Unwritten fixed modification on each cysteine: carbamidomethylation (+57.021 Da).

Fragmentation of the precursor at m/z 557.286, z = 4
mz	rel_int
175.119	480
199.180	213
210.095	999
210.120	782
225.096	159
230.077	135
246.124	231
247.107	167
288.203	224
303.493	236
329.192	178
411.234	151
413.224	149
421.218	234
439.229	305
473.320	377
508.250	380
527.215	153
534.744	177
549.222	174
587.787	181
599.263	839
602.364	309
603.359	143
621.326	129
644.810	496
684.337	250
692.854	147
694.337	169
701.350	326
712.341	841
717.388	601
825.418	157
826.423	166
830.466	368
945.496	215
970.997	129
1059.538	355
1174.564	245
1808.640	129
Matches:
1. HSTICIILNDNDLDEGKIR (very high)
Chemical formula: C93H156N28O33S | Order not fixed by the main ion series: H1-S2, T3-I4, G16-K17
Explained peaks: 175.12: y1, 225.10: b2, 230.08: ND internal, 288.20: y2, 411.23: a4, 413.22: b7 2+, 421.22: b4-H2O, 439.23: b4, 473.32: y4, 587.79: y10 2+, 599.26: b5, 602.36: y5, 603.36: y5 isotope, 644.81: y11 2+, 694.34: b6-H2O, 701.35: y12 2+, 712.34: b6, 717.39: y6, 825.42: b7, 826.42: b7 isotope, 830.47: y7, 945.50: y8, 1059.54: y9, 1174.56: y10

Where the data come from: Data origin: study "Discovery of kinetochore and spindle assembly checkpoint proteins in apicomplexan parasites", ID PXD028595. Organism(s): Plasmodium berghei anka. The study seeks kinetochore and spindle assembly checkpoint proteins in apicomplexan parasites, which lack most canonical kinetochore components. Tagged candidate proteins in Plasmodium berghei were immunoprecipitated and their interacting partners identified by LC-MS/MS, leading to nine new apicomplexan kinetochore proteins. Sample conditions: strain: ANKA; extract: immunoprecipitation (on-bead digest). The instrument used was Q Exactive HF.